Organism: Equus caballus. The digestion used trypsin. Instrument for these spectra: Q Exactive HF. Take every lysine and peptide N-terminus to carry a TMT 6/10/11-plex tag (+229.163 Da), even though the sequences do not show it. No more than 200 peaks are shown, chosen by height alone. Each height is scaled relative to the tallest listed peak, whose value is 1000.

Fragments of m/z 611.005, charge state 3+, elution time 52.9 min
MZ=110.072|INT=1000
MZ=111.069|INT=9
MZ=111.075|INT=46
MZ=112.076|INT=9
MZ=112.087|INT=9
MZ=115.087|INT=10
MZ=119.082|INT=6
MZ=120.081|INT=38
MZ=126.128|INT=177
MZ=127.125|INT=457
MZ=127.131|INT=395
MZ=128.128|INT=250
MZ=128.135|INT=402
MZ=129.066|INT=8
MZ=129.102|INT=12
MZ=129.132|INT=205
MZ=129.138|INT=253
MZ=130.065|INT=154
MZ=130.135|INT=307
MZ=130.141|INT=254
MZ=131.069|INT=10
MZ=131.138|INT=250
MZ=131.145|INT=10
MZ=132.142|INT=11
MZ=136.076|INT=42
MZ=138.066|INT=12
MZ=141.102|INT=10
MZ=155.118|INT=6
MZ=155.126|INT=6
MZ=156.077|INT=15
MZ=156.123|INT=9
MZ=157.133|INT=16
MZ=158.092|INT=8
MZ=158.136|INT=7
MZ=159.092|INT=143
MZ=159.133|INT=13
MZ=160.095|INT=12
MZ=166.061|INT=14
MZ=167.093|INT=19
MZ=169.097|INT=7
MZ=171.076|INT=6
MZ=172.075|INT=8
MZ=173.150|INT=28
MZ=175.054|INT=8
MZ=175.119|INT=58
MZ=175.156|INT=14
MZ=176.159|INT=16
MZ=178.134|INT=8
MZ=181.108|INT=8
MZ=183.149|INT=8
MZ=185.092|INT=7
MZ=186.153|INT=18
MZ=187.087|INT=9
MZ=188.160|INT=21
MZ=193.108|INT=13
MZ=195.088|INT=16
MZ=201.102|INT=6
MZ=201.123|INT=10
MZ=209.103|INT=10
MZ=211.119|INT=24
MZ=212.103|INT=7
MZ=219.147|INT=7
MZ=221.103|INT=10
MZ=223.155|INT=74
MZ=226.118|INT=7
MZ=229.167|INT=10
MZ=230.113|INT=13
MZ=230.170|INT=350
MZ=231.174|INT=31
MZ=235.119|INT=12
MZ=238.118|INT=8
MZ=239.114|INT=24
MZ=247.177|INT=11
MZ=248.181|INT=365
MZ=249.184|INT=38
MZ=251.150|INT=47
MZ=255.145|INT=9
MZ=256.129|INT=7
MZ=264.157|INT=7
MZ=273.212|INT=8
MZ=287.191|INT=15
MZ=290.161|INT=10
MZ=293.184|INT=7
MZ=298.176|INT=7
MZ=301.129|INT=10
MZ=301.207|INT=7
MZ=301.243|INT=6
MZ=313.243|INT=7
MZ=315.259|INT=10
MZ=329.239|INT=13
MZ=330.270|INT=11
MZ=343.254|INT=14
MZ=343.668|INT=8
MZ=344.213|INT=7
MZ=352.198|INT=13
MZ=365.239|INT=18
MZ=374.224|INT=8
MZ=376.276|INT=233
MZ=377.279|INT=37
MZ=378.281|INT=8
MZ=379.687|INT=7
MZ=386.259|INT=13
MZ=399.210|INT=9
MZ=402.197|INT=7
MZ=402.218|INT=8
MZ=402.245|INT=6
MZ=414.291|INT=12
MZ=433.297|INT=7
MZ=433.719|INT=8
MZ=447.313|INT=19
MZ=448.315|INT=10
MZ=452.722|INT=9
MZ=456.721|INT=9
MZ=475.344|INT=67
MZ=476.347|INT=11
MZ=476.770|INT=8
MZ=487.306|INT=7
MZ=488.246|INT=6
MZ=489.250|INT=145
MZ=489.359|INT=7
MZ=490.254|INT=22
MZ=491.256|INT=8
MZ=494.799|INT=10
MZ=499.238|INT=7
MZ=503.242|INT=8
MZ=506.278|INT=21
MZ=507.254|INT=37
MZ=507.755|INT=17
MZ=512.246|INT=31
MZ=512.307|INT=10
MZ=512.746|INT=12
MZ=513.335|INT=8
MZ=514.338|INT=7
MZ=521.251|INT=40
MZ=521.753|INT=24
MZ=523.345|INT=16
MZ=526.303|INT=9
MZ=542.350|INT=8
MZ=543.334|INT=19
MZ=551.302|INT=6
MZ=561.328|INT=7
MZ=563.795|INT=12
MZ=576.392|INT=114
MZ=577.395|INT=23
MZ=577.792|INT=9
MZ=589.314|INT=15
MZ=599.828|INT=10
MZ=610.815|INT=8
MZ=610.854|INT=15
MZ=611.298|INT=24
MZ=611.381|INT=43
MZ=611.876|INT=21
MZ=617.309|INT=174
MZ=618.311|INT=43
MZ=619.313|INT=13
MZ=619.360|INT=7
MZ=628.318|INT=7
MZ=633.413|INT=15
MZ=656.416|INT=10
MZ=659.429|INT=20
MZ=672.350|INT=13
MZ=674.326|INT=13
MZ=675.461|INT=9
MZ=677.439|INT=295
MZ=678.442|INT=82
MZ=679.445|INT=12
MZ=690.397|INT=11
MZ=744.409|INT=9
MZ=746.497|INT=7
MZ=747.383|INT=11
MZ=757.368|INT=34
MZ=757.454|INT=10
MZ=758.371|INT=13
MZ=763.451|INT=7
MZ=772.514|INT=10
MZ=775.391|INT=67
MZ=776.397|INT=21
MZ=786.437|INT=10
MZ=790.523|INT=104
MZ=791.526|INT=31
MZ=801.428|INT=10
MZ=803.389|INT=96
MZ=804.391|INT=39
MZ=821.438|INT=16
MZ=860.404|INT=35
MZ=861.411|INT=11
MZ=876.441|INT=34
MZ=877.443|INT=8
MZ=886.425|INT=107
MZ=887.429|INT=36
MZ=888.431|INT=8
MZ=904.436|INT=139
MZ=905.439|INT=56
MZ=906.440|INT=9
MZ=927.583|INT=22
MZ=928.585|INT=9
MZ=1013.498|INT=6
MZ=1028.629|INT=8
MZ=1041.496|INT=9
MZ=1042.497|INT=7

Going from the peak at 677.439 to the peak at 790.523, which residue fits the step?
The step is 113.084; leucine or isoleucine (L/I) has residue mass 113.084 and matches it.

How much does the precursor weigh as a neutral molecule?
1829.993 Da, found by subtracting 1.00728 from the m/z and multiplying the difference by 3.

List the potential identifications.
GSDQWTHITTVK
Conf.: 99%

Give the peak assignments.
376.276	y1
475.344	y2
576.392	y3
677.439	y4
790.523	y5
927.583	y6
1028.629	y7
287.191	b1
374.224	b2
489.250	b3
617.309	b4
803.389	b5
904.436	b6
1041.496	b7
521.251	b7^2+
577.792	b8^2+
628.318	b9^2+
659.429	y4-18
772.514	y5-18
886.425	b6-18
512.246	b7-18^2+
589.314	a4
775.391	a5
876.441	a6
1013.498	a7
201.123	int. TV
211.119	int. TH-28
221.103	int. TH-18
223.155	int. HI-28
239.114	int. TH
251.150	int. HI
352.198	int. THI
110.072	imm. H
159.092	imm. W
230.170	cleaved tag
126.128	reporter
127.125	reporter
127.131	reporter
128.128	reporter
128.135	reporter
129.132	reporter
129.138	reporter
130.135	reporter
130.141	reporter
131.138	reporter
131.145	reporter
111.075	imm. H iso1
112.076	imm. H iso2
132.142	reporter iso1
160.095	imm. W iso1
231.174	cleaved tag iso1
377.279	y1 iso1
378.281	y1 iso2
476.347	y2 iso1
490.254	b3 iso1
491.256	b3 iso2
512.746	b7-18^2+ iso1
521.753	b7^2+ iso1
577.395	y3 iso1
618.311	b4 iso1
619.313	b4 iso2
678.442	y4 iso1
679.445	y4 iso2
776.397	a5 iso1
791.526	y5 iso1
804.391	b5 iso1
877.443	a6 iso1
887.429	b6-18 iso1
888.431	b6-18 iso2
905.439	b6 iso1
906.440	b6 iso2
928.585	y6 iso1
1042.497	b7 iso1

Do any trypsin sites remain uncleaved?
There are none.

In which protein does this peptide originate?
Titin (TTN, A0A5F5PKC5), residues 21897 to 21908.